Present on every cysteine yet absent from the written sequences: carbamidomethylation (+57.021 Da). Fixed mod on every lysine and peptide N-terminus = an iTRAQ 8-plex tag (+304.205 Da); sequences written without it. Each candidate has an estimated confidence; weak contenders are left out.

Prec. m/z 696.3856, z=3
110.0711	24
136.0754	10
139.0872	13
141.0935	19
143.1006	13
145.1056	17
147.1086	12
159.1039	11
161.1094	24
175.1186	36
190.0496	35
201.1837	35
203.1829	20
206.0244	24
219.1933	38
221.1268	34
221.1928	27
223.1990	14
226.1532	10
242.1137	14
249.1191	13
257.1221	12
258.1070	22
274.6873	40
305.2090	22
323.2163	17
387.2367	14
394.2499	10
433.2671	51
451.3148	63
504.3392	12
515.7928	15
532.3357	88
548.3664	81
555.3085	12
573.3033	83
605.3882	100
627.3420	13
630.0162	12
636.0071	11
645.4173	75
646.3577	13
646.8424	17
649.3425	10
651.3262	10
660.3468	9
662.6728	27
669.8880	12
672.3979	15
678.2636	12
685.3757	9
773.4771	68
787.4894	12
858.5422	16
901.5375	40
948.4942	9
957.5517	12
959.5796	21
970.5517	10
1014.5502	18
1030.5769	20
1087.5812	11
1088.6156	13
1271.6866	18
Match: QVIQQETAS(ph)LGPK
Probability: 98%
PTMs: phosphorylation on S9
Calculated monoisotopic mass: 2086.1285 Da
Error: +3.1 ppm
Share of listed intensity explained: 48%
Bonds covered: 9 of 12
Measured neutral mass: 2086.135 Da
Order taken from the database: T7-L10
Peak annotations:
110.0711	24 = ?
136.0754	10 = ?
139.0872	13 = ?
141.0935	19 = ?
143.1006	13 = ?
145.1056	17 = ?
147.1086	12 = ?
159.1039	11 = ?
161.1094	24 = ?
175.1186	36 = ?
190.0496	35 = ?
201.1837	35 = ?
203.1829	20 = ?
206.0244	24 = ?
219.1933	38 = ?
221.1268	34 = ?
221.1928	27 = ?
223.1990	14 = ?
226.1532	10 = ?
242.1137	14 = ?
249.1191	13 = ?
257.1221	12 = internal-QQ
258.1070	22 = internal-QE
274.6873	40 = y2++
305.2090	22 = whole tag
323.2163	17 = ?
387.2367	14 = ?
394.2499	10 = y5-H3PO4++
433.2671	51 = b1
451.3148	63 = y1
504.3392	12 = a2
515.7928	15 = ?
532.3357	88 = b2
548.3664	81 = y2
555.3085	12 = ?
573.3033	83 = ?
605.3882	100 = y3
627.3420	13 = ?
630.0162	12 = ?
636.0071	11 = ?
645.4173	75 = b3
646.3577	13 = ?
646.8424	17 = ?
649.3425	10 = ?
651.3262	10 = ?
660.3468	9 = ?
662.6728	27 = ?
669.8880	12 = ?
672.3979	15 = ?
678.2636	12 = ?
685.3757	9 = ?
773.4771	68 = b4
787.4894	12 = y5-H3PO4
858.5422	16 = ?
901.5375	40 = b5
948.4942	9 = ?
957.5517	12 = ?
959.5796	21 = y7-H3PO4
970.5517	10 = ?
1014.5502	18 = ?
1030.5769	20 = b6
1087.5812	11 = ?
1088.6156	13 = y8-H3PO4
1271.6866	18 = b9-H3PO4

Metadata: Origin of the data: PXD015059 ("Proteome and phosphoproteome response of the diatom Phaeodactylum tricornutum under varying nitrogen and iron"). The sample was sourced from Phaeodactylum tricornutum. Conditions of this sample: material: cells; fraction: fraction 4. The peptides were measured on LTQ Orbitrap Velos.